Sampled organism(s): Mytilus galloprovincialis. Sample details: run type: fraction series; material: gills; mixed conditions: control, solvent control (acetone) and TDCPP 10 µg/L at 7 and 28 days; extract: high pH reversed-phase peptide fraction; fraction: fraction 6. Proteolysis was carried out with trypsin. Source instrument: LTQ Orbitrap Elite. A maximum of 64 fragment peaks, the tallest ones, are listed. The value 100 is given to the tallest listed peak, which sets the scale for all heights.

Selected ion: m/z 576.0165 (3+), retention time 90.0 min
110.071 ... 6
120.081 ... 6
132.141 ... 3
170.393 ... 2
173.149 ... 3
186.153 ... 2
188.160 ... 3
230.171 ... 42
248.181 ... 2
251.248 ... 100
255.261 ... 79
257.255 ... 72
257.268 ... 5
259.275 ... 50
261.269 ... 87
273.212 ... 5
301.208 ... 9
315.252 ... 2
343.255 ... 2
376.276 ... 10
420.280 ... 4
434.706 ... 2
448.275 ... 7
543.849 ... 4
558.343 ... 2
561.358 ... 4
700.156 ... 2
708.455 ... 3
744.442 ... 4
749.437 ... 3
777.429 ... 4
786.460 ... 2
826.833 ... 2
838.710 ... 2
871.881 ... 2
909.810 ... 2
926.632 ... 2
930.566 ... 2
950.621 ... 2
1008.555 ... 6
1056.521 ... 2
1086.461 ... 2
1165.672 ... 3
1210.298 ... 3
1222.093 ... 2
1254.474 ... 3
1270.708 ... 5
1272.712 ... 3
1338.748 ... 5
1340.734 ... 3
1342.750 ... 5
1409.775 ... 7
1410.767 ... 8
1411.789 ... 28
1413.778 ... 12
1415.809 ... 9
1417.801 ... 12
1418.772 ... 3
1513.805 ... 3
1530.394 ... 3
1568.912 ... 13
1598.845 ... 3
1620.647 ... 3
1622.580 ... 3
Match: (+229.16)-AFLSESEK(+229.16)K(+229.16)
Chance of being right: 90%
Could also be: -
Mods: a TMT 6/10/11-plex tag on the N-terminus, a TMT 6/10/11-plex tag on K8 and a TMT 6/10/11-plex tag on K9
Elemental formula: C70[13C]12H135N14[15N]3O22
Calculated monoisotopic mass: 1725.0281 Da
Mass error: -0.3 ppm
Matched intensity: 14%
Bond coverage: 5 of 8
Source protein: Transmembrane protein 143 (MGAL_10B009482, A0A8B6FQ82)
Residues: 133-141
Organism: Mytilus galloprovincialis
Neutral mass: 1725.028 Da
Marked peaks: 376.276 -> y1 +K(+229.16), 1165.672 -> y6, 301.208 -> b1 +(+229.16)-A, 448.275 -> b2 +F, 561.358 -> b3 +L, 777.429 -> b5 +SE, 273.212 -> a1, 420.280 -> a2, 749.437 -> a5, 120.081 -> imm(F), 230.171 -> intact tag